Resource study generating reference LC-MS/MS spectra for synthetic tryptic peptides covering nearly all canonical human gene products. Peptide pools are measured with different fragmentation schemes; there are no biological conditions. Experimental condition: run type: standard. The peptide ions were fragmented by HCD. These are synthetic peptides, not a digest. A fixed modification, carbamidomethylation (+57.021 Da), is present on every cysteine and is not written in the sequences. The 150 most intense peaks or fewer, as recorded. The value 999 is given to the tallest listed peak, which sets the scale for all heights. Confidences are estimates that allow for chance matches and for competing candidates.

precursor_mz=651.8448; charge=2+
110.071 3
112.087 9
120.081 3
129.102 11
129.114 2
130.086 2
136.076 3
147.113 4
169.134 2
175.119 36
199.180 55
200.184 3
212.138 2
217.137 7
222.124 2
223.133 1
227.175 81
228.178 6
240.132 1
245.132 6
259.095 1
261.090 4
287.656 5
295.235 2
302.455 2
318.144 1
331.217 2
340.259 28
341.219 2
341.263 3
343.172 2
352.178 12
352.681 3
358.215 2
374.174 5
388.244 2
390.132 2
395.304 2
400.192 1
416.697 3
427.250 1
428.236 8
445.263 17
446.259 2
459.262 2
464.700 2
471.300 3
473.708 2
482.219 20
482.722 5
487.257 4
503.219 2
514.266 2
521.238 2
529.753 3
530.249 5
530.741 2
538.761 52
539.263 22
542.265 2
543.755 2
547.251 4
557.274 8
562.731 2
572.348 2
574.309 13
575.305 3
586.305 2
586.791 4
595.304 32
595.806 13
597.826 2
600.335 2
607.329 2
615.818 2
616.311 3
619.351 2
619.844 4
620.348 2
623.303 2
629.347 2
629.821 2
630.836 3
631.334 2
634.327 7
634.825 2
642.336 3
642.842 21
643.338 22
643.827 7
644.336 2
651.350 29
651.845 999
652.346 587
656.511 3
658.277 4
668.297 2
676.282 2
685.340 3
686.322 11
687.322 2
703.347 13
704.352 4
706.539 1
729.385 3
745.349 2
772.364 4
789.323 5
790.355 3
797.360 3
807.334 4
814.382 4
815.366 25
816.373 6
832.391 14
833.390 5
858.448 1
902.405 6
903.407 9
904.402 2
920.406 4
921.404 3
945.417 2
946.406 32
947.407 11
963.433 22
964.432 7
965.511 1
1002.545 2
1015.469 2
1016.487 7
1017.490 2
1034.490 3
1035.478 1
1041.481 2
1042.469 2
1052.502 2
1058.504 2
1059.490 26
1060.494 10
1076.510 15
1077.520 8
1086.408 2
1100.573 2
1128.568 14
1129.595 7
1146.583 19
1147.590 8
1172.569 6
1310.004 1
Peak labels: y1+ at 175.12; y2+ at 331.22; y3+ at 388.24; y4+ at 445.26; y5+ at 574.31; y5++ at 287.66; y6+ at 703.35; y6++ at 352.18; y7+ at 832.39; y7++ at 416.70; y8+ at 963.43; y8++ at 482.22; y9+ at 1076.51; y9++ at 538.76; y10++ at 595.30; b2+ at 227.18; b3+ at 340.26; b4+ at 471.30; b6+ at 729.39; b10+ at 1128.57; y4-H2O+ at 427.25; y4-NH3+ at 428.24; y5-NH3+ at 557.27; y6-H2O+ at 685.34; y6-NH3+ at 686.32; y6-H2O++ at 343.17; y7-H2O+ at 814.38; y7-NH3+ at 815.37; y8-H2O+ at 945.42; y8-NH3+ at 946.41; y8-NH3++ at 473.71; y9-H2O+ at 1058.50; y9-NH3+ at 1059.49; y9-H2O++ at 529.75; y9-NH3++ at 530.25; y10-NH3+ at 1172.57; y10-NH3++ at 586.79; a2+ at 199.18; a10+ at 1100.57; prec-H2O++ at 642.84; prec-NH3++ at 643.34; prec++ at 651.85; internal-LM-CO at 217.14; internal-LM at 245.13; internal-ME at 261.09; internal-LLM at 358.22; internal-LME at 374.17; internal-MEE at 390.13; internal-EGGR at 400.19; internal-LLME at 487.26; internal-LMEE at 503.22; immonium R-NH3 at 112.09; immonium R at 129.11; a2+ isotope at 200.18; b2+ isotope at 228.18; b3+ isotope at 341.26; y6++ isotope at 352.68; y8++ isotope at 482.72; y9++ isotope at 539.26; y10++ isotope at 595.81; prec++ isotope at 652.35; y6-NH3+ isotope at 687.32; y6+ isotope at 704.35; y7-NH3+ isotope at 816.37; y7+ isotope at 833.39; y8-NH3+ isotope at 947.41; y8+ isotope at 964.43; y9-NH3+ isotope at 1060.49; y9+ isotope at 1077.52
Assignment: LLLMEEEGGRR, probability 0.99
Formula: C54H95N17O18S
Calculated monoisotopic mass: 1301.6762 Da
Bonds covered: 10 of 10
Measured neutral mass: 1301.675 Da
Residues the ladder does not order: none